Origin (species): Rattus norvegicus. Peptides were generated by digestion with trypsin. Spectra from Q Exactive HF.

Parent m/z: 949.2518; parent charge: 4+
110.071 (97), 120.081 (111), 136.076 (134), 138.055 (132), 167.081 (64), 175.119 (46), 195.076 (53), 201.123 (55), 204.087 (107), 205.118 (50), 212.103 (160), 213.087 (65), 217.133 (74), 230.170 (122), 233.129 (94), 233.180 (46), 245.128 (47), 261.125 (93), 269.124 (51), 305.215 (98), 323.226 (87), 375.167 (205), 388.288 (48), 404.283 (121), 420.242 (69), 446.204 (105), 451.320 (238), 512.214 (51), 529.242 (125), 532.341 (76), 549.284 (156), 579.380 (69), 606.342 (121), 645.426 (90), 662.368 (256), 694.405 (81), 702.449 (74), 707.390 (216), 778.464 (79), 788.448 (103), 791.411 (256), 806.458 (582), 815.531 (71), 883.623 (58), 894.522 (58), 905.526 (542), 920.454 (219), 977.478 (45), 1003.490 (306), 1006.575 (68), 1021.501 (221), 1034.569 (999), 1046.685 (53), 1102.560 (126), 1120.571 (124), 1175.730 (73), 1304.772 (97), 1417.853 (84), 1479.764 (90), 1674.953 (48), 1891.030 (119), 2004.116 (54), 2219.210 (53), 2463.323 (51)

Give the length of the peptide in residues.
It has 24 residues.

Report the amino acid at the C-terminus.
Lysine, symbol K.

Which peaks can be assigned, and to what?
{"imm. F": 120.081, "imm. Y": 136.076, "tag ion": 305.215, "b1": 420.242, "int(NPFS)": 446.204, "y1": 451.320, "b2": 549.284, "b3": 662.368, "b4": 791.411, "y2": 883.623, "b5": 920.454, "b6-H2O": 1003.490, "b6": 1021.501, "y3": 1046.685, "b7-H2O": 1102.560, "b7": 1120.571, "y4": 1175.730, "y5": 1304.772, "y6": 1417.853, "y8": 1674.953, "y10": 1891.030, "y11": 2004.116, "y13": 2219.210, "y15": 2463.323}

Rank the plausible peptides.
[TMTpro]-DELEETVPNPFSQLTDQELEEYK[TMTpro]K[TMTpro] (0.99)

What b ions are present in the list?
b1, b2, b3, b4, b5, b6 and b7.

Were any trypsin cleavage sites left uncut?
The peptide has 1, after K23.

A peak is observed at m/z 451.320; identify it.
m/z 451.320 is labelled y1, which refers to the last residue (K), charge 1+.